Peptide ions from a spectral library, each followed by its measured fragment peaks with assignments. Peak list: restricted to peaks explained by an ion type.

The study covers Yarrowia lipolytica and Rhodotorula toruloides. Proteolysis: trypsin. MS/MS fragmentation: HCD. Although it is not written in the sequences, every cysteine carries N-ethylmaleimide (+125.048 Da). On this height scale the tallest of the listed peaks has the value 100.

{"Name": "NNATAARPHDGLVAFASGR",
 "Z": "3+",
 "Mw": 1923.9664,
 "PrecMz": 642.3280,
 "peaks": [[201.097,2,"a_2"],[212.065,10,"b_2-NH3"],[229.092,25,"b_2"],[283.102,5,"b_3-NH3"],[300.129,15,"b_3"],[319.170,3,"y_3"],[383.167,2,"b_4-H2O"],[384.150,3,"b_4-NH3"],[390.207,5,"y_4"],[401.177,3,"b_4"],[516.234,2,"b_10-NH3++"],[524.748,2,"b_10++"],[537.277,13,"y_5"],[544.746,5,"b_11-NH3++"],[553.260,4,"b_11++"],[566.296,3,"y_17+++"],[601.288,9,"b_12-NH3++"],[604.313,5,"y_18+++"],[608.314,26,"y_6"],[609.801,11,"b_12++"],[613.816,3,"y_12++"],[636.321,11,"precursor-H2O+++"],[636.653,38,"precursor-NH3+++"],[650.823,5,"b_13-NH3++"],[659.335,7,"b_13++"],[686.340,3,"b_14-NH3++"],[691.866,4,"y_13++"],[694.855,5,"b_14++"],[699.352,3,"b_7"],[707.382,14,"y_7"],[727.385,22,"y_14++"],[762.903,46,"y_15++"],[804.424,3,"y_16-H2O++"],[804.915,2,"y_16-NH3++"],[813.427,100,"y_16++"],[839.939,4,"y_17-H2O++"],[848.945,72,"y_17++"],[877.484,12,"y_9"],[897.450,3,"y_18-NH3++"],[905.963,5,"y_18++"],[992.512,5,"y_10"],[1226.621,4,"y_12"]]}
Posterior probability: 99%